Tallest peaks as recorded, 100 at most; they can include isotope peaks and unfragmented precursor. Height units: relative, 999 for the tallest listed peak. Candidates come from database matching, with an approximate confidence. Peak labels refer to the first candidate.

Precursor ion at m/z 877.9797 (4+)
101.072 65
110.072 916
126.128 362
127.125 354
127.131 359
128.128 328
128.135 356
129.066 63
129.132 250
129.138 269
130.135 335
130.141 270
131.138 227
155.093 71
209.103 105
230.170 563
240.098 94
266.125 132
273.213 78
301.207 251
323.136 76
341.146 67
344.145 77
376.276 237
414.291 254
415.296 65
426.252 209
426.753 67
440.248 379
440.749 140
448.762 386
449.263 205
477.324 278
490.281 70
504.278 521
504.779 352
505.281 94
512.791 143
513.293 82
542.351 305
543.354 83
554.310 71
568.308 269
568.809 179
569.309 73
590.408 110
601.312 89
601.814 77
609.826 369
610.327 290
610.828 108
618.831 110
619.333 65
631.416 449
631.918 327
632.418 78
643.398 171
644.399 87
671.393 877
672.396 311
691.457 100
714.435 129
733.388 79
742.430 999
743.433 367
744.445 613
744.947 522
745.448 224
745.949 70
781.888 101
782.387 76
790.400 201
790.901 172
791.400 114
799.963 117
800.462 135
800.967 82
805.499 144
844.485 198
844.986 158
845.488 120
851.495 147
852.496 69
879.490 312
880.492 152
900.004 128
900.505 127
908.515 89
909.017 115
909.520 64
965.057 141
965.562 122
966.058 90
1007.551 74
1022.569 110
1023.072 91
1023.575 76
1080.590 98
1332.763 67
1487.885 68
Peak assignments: 376.276 y1+, 477.324 y2+, 590.408 y3+, 691.457 y4+, 805.499 y5+, 631.416 y7++, 301.207 b1+, 414.291 b2+, 542.351 b3+, 671.393 b4+, 742.430 b5+, 440.248 b6++, 1007.551 b7+, 504.278 b7++, 568.308 b8++, 618.831 b9++, 790.400 b12++, 1487.885 y9-H2O+, 744.445 y9-H2O++, 844.485 y11-H2O++, 900.004 y12-H2O++, 609.826 b9-H2O++, 781.888 b12-NH3++, 273.213 a1+, 643.398 a4+, 714.435 a5+, 209.103 AH internal, 266.125 HQ internal, 344.145 LDD internal, 101.072 imm Q, 110.072 imm H, 230.170 whole tag, 126.128 tag reporter, 127.125 tag reporter, 127.131 tag reporter, 128.128 tag reporter, 128.135 tag reporter, 129.132 tag reporter, 129.138 tag reporter, 130.135 tag reporter, 130.141 tag reporter, 131.138 tag reporter, 415.296 b2+ isotope, 440.749 b6++ isotope, 504.779 b7++ isotope, 505.281 b7++ 2nd isotope, 543.354 b3+ isotope, 568.809 b8++ isotope, 569.309 b8++ 2nd isotope, 610.327 b9-H2O++ isotope, 610.828 b9-H2O++ 2nd isotope, 619.333 b9++ isotope, 631.918 y7++ isotope, 632.418 y7++ 2nd isotope, 644.399 a4+ isotope, 672.396 b4+ isotope, 743.433 b5+ isotope, 744.947 y9-H2O++ isotope, 745.448 y9-H2O++ 2nd isotope, 745.949 y9-H2O++ 3rd isotope, 782.387 b12-NH3++ isotope, 790.901 b12++ isotope, 791.400 b12++ 2nd isotope, 844.986 y11-H2O++ isotope, 845.488 y11-H2O++ 2nd isotope, 900.505 y12-H2O++ isotope
Top hit: [TMT6plex]-ALQEAHQQTLDDLQ[Ammonia-loss]AEEDK[TMT6plex]VNTLTK[TMT6plex] (moderate, 70%)
Neutral mass: 3507.890 Da

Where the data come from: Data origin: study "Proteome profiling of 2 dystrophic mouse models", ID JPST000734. Sample: Mus musculus. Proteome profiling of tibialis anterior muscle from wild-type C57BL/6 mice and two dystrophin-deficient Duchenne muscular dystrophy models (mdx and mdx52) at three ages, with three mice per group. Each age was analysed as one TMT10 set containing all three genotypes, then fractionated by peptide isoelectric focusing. The peptides result from digestion with trypsin. Instrument: Q Exactive, HCD.